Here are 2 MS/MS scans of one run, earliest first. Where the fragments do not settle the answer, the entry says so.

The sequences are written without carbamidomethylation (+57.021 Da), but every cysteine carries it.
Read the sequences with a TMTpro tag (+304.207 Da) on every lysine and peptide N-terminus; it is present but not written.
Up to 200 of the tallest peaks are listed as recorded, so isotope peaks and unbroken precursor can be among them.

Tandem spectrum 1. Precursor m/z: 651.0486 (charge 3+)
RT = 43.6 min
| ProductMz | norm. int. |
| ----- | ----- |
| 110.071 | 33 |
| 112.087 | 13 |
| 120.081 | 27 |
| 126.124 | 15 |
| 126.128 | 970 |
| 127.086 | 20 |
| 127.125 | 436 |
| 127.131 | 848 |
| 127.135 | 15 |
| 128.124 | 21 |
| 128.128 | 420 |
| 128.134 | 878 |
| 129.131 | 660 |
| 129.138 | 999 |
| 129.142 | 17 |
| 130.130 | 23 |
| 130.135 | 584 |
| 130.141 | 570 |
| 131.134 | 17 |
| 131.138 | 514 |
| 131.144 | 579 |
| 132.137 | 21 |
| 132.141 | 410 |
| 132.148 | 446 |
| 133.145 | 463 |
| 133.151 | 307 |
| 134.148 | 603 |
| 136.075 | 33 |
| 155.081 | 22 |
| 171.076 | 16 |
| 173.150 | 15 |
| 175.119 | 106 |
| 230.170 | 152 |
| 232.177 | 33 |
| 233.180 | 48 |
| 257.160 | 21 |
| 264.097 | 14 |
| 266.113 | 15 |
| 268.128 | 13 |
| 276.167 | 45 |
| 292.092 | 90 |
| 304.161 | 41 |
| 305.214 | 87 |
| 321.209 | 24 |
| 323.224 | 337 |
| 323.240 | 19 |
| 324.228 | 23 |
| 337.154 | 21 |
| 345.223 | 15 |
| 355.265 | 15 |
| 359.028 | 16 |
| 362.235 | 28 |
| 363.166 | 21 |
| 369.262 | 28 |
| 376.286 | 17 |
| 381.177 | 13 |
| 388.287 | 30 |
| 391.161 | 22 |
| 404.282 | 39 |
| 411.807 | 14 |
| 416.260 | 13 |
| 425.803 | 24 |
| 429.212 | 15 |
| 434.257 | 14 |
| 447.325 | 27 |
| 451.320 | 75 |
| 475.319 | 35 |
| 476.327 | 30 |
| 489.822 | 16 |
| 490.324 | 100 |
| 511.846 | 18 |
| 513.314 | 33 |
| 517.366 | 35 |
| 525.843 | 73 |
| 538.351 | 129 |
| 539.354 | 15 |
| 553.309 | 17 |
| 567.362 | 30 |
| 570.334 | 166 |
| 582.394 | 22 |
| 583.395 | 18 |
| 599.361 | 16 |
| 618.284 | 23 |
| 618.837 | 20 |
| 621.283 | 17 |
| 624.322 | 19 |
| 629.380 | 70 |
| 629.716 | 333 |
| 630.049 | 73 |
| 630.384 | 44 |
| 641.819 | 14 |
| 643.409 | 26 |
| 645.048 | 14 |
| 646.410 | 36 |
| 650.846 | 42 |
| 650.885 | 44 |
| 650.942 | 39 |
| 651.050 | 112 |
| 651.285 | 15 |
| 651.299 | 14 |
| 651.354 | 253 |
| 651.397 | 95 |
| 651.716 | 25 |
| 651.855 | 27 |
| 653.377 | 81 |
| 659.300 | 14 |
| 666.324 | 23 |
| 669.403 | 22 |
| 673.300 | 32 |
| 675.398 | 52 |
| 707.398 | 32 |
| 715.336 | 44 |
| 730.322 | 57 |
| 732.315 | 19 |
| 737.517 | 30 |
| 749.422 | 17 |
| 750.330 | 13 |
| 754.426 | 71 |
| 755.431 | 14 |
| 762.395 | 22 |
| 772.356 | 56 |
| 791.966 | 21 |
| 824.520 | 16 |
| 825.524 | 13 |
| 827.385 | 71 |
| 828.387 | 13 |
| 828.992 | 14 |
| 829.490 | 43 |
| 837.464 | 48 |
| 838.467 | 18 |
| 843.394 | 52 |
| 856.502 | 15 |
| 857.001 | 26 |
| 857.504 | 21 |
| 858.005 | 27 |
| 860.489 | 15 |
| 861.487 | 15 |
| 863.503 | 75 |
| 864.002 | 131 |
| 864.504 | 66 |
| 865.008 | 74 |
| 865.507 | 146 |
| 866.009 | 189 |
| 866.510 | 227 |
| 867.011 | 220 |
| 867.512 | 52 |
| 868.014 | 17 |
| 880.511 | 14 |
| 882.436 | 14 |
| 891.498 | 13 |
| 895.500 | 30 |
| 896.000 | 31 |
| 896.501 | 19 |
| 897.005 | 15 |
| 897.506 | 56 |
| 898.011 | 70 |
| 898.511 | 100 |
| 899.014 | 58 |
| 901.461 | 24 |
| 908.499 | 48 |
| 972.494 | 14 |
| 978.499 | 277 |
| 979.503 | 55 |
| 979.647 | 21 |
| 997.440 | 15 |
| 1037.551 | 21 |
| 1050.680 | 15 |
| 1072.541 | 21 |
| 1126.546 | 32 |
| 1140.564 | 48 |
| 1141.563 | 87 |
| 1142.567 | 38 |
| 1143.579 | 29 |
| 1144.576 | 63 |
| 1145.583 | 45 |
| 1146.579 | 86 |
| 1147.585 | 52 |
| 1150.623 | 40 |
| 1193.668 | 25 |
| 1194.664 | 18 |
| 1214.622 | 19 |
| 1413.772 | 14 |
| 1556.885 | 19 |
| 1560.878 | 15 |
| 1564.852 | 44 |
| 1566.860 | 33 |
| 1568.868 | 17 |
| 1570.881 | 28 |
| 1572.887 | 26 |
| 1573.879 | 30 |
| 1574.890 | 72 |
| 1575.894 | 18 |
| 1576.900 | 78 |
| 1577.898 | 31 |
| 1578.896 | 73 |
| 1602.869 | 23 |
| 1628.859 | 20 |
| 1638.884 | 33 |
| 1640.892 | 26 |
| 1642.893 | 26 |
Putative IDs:
1. KLEAM(ox)TN(deam)SK | high
Fragment annotation:
126.12 reporter ion
126.13 reporter ion
127.13 reporter ion
127.13 reporter ion
127.14 reporter ion
128.12 reporter ion
128.13 reporter ion
128.13 reporter ion
129.13 reporter ion
129.14 reporter ion
129.14 reporter ion
130.13 reporter ion
130.14 reporter ion
130.14 reporter ion
131.13 reporter ion
131.14 reporter ion
131.14 reporter ion
132.14 reporter ion
132.14 reporter ion
132.15 reporter ion
133.15 reporter ion
133.15 reporter ion
134.15 reporter ion
305.21 tag ion
369.26 b1++
425.80 b2++
451.32 y1+
490.32 b3++
525.84 b4++
538.35 y2+
539.35 y2+ 13C
599.36 b5++
629.72 precursor-CH4SO+++
630.05 precursor-CH4SO+++ 13C
630.38 precursor-CH4SO+++ 13C2
645.05 precursor-H2O+++
651.05 precursor+++
653.38 y3+
707.40 b7++
737.52 b1+
754.43 y4+
755.43 y4+ 13C
837.46 y5-CH4SO+
838.47 y5-CH4SO+ 13C
901.46 y5+
908.50 y6-CH4SO+
972.49 y6+
979.65 b3+
1050.68 b4+
1150.62 y8-CH4SO+
1214.62 y8+

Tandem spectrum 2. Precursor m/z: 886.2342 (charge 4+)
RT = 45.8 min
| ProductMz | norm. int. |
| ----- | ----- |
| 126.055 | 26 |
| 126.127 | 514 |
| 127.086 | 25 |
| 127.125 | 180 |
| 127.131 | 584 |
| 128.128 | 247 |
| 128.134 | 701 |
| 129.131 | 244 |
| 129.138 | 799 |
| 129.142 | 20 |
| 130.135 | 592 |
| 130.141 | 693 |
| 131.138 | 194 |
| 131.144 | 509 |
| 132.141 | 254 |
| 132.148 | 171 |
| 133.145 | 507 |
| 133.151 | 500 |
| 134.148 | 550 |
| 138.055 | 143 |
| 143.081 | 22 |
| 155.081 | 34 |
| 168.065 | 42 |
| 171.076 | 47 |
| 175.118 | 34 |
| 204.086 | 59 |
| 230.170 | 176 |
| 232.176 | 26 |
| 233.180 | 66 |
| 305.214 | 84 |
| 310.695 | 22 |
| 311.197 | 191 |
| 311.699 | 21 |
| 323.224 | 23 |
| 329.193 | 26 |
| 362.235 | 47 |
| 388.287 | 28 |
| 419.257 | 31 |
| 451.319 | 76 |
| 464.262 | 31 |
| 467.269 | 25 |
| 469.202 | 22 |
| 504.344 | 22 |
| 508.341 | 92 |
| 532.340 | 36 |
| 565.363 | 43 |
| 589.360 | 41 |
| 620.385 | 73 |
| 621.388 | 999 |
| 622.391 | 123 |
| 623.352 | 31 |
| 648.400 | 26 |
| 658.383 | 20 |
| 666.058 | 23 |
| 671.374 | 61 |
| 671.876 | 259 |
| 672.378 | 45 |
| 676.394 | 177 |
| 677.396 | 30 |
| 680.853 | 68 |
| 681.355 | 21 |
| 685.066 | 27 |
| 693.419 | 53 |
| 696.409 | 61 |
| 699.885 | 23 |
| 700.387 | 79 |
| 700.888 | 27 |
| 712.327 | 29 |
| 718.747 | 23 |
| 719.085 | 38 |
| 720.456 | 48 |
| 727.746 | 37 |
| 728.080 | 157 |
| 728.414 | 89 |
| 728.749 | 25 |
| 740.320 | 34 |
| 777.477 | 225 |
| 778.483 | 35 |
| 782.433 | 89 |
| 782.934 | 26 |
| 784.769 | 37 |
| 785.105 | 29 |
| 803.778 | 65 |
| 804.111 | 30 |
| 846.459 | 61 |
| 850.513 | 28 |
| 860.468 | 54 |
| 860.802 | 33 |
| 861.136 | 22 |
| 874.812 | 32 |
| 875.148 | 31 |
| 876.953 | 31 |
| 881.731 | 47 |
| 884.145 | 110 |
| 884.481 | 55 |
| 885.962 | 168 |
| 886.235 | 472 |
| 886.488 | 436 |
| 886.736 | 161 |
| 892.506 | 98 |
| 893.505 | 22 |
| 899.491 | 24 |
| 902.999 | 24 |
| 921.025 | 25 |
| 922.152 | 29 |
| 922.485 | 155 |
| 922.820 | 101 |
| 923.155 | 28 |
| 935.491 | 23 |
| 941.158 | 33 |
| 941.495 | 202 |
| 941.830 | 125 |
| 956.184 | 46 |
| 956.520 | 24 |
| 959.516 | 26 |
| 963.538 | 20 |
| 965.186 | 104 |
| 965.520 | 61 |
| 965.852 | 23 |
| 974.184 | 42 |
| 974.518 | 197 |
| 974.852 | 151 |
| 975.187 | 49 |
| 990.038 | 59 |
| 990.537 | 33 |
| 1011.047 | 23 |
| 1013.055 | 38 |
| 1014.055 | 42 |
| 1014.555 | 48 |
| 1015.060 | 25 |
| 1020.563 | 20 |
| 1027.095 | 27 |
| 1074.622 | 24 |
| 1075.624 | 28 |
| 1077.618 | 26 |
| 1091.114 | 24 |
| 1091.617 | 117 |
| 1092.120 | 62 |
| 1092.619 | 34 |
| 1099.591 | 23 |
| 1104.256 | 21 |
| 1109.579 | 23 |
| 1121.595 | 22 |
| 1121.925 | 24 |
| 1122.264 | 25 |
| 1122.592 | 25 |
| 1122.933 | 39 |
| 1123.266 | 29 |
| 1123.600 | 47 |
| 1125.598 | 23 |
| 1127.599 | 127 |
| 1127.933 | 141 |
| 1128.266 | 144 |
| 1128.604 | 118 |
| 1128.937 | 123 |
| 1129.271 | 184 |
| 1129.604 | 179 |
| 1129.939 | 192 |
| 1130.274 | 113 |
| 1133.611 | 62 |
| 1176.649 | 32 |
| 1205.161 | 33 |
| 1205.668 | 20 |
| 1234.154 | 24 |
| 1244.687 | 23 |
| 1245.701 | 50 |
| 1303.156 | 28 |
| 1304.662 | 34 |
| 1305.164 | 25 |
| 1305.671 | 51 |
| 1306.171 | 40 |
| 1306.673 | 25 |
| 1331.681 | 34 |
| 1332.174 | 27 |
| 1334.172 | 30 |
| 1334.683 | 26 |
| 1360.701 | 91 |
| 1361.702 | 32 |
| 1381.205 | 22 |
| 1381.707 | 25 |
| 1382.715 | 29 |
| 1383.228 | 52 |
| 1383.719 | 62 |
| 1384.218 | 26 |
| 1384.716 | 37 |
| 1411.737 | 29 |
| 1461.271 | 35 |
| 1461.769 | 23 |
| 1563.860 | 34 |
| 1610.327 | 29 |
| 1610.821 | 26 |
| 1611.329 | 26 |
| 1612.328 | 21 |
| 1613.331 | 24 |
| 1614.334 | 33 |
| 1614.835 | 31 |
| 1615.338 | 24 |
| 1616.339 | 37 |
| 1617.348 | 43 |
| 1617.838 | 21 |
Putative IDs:
1. GGLGSP(ox)GP(ox)KGDKGEP(ox)GGP(ox)GADGVP(ox)GK | moderate
Fragment annotation:
126.13 reporter ion
127.13 reporter ion
127.13 reporter ion
128.13 reporter ion
128.13 reporter ion
129.13 reporter ion
129.14 reporter ion
129.14 reporter ion
130.14 reporter ion
130.14 reporter ion
131.14 reporter ion
131.14 reporter ion
132.14 reporter ion
132.15 reporter ion
133.15 reporter ion
133.15 reporter ion
134.15 reporter ion
143.08 int. P(ox)G-CO
171.08 int. P(ox)G
305.21 tag ion
311.20 y3++
311.70 y3++ 13C
362.24 b1+
419.26 b2+
451.32 y1+
469.20 int. P(ox)GGP(ox)GA
504.34 a3+
508.34 y2+
532.34 b3+
589.36 b4+
621.39 y3+
622.39 y3+ 13C
648.40 a5+
658.38 b5-H2O+
666.06 b12+++
676.39 b5+
677.40 b5+ 13C
680.85 y12++
681.36 y12++ 13C
685.07 b13+++
696.41 b9++
720.46 y4+
728.08 b14+++
728.41 b14+++ 13C
728.75 b14+++ 13C2
777.48 y5+
778.48 y5+ 13C
782.43 b11++
782.93 b11++ 13C
784.77 b16+++
785.11 b16+++ 13C
803.78 b17+++
804.11 b17+++ 13C
846.46 b7+
860.47 b19+++
860.80 b19+++ 13C
861.14 b19+++ 13C2
881.73 precursor-H2O++++
884.15 b20+++
884.48 b20+++ 13C
886.24 precursor++++
886.49 precursor++++ 13C
886.74 precursor++++ 13C2
892.51 y6+
893.51 y6+ 13C
899.49 y19+++
922.49 b21+++
922.82 b21+++ 13C
923.16 b21+++ 13C2
941.50 b22+++
941.83 b22+++ 13C
956.18 y21+++
956.52 y21+++ 13C
959.52 b8+
963.54 y7+
974.52 b23+++
974.85 b23+++ 13C
975.19 b23+++ 13C2
990.04 y15++
990.54 y15++ 13C
1020.56 y8+
1027.10 b13++
1091.62 b14++
1092.12 b14++ 13C
1092.62 b14++ 13C2
1133.61 y9+
1176.65 b16++
1205.16 b17++
1205.67 b17++ 13C
1360.70 y12+
1361.70 y12+ 13C
1411.74 b22++
1461.27 b23++
1461.77 b23++ 13C
1563.86 b11+

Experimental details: organism=Homo sapiens. Digestion protease: trypsin. Tandem mass spectra were obtained on Orbitrap Exploris 480 by means of HCD fragmentation.